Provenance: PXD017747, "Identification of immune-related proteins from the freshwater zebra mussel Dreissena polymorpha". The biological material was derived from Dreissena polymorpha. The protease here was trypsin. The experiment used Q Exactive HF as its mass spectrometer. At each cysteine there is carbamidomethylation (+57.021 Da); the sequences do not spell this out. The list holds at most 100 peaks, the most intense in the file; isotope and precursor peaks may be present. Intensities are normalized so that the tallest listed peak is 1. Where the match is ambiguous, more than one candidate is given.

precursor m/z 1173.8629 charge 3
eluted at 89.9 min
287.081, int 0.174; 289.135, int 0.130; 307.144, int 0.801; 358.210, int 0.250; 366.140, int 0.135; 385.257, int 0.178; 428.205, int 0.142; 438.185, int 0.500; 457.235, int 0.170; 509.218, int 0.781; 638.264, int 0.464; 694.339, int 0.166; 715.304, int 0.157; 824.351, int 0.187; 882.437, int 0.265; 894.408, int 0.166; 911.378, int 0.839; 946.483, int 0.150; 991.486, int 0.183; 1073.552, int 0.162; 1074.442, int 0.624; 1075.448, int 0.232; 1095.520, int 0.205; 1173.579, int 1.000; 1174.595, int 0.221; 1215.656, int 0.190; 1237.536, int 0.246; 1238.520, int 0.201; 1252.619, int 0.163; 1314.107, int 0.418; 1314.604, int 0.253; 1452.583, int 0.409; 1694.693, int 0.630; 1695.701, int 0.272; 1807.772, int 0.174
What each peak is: y(2)+ +CK = 307.144, y(3)+ +M = 438.185, y(4)+ +A = 509.218, y(5)+ +E = 638.264, y(6)+ +W = 824.351, y(7)+ +S = 911.378, y(8)+ +Y = 1074.442, y(11)+ +NTY = 1452.583, y(14)+ +GGQ = 1694.693, y(15)+ +L = 1807.772, b(11)+ = 1237.536, y(2)-H2O+ = 289.135, b(7)-H2O+ = 715.304, y(8)+ isotope = 1075.448, y(14)+ isotope = 1695.701
Proposed sequence: VTGSCLDFIDEFAKELGGQNTYYSWEAMCK
Confidence in the match: 90%
PTMs: only the fixed ones; Formula: C155H227N37O51S3; Precursor mass error: +5.7 ppm; Explained intensity: 57%; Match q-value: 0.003; Protein: Uncharacterized protein (DPMN_045243, A0A9D4D5V9); Measured neutral mass: 3518.567 Da; Order not shown by the fragments: V1-E11, F12-E15, G17-Q19, N20-Y22, C29-K30